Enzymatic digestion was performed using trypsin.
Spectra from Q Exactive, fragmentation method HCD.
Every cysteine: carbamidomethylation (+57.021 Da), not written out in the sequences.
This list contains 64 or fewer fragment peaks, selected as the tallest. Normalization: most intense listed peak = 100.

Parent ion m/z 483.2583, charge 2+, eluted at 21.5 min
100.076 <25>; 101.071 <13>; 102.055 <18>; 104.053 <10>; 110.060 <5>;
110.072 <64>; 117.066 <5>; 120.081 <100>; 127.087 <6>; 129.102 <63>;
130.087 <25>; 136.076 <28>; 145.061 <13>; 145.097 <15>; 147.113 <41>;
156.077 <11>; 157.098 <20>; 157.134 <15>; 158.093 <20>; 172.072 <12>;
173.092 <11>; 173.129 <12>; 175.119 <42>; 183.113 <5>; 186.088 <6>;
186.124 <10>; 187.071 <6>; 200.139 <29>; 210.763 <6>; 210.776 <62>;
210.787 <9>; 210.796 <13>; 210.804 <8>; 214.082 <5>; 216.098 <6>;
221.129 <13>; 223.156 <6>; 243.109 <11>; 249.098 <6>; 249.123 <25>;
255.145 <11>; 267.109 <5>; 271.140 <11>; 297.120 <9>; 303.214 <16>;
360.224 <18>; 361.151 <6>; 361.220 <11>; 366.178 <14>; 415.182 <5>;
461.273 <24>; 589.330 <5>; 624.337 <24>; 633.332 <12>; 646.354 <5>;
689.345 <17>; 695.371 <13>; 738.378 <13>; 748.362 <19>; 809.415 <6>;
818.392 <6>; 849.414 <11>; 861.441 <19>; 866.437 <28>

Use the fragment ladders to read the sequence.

Precursor m/z 483.2583 at 2+ works out to 964.502 Da neutral mass.

In the y series, reading runs from the C-terminus and begins at water plus a proton (19.018):
y1 147.113: +128.095 = K
y3 360.224: +213.111 = a gap that could be G + R, or N + V
y4 461.273: +101.049 = T
y5 624.337: +163.064 = Y
y6 695.371: +71.034 = A
y7 809.415: +114.044 = N
y8 866.437: +57.022 = G
MH+ - last y ion: 99.07 = V

b series from the N-terminal end, starting value H+ (1.007):
b 157.098: +156.091 = a gap that could be R, or G + V
b 271.140: +114.042 = N

Together the steps give VGNAYT(213.111 Da)K, with each open stretch written as its mass.

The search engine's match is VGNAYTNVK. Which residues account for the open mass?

213.111 Da is NV, whose residues add up to 213.111.
The whole peptide comes to 964.498 Da, against 964.502 measured.

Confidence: 0.99
Fragment matches:
m/z 147.113: y(1)
m/z 360.224: y(3)
m/z 461.273: y(4)
m/z 624.337: y(5)
m/z 695.371: y(6)
m/z 809.415: y(7)
m/z 866.437: y(8)
m/z 157.098: b(2)
m/z 271.140: b(3)
m/z 130.087: y(1)-NH3
m/z 849.414: y(8)-NH3
m/z 129.102: a(2)
m/z 243.109: internal GNA
m/z 136.076: imm. Y